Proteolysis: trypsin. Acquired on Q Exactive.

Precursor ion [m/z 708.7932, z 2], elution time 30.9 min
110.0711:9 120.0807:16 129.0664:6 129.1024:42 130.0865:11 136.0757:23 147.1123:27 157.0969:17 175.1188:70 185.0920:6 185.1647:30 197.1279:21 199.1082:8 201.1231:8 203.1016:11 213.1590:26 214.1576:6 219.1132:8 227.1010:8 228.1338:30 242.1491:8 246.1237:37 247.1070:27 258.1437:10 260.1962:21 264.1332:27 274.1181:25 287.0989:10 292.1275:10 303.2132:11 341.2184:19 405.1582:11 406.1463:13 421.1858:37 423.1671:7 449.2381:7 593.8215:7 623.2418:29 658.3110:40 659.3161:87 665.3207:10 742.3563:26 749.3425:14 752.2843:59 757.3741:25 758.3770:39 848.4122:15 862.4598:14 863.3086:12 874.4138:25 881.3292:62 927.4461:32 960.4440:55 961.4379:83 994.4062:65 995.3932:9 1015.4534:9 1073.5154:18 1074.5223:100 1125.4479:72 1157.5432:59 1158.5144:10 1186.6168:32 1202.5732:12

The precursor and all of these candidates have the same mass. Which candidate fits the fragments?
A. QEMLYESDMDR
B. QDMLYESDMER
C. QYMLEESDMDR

The answer is C. The number of matched b and y ions is 4 for A, 1 for B and 9 for C.

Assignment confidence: very high, 99%
Assignments: y1 (175.1188), y3 (421.1858), y5 (623.2418), y6 (752.2843), y7 (881.3292), y8 (994.4062), y9 (1125.4479), b2 (292.1275), b3 (423.1671), y7-H2O (863.3086), b2-H2O (274.1181), b3-H2O (405.1582), a2 (264.1332), immonium Y (136.0757)